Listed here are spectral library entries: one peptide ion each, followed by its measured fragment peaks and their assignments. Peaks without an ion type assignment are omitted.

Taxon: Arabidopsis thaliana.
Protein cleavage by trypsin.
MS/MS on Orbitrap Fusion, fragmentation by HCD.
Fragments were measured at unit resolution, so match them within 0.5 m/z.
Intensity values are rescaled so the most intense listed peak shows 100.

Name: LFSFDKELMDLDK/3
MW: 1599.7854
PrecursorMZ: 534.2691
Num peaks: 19
233.17 100 a2
261.32 14 b2
262.04 24 y2
348.11 9 b3
375.32 39 y3
432.44 40 y7++
490.17 14 y4
496.19 12 y8++
621.43 21 y5
627.37 27 y10++
727.75 12 b12++
734.57 50 y6
744.41 43 y12++
863.39 41 y7
864.31 7 y7 isotope
991.55 12 y8
992.55 9 y8 isotope
1106.49 28 y9
1107.58 18 y9 isotope
Confidence in the match: very strong, 99%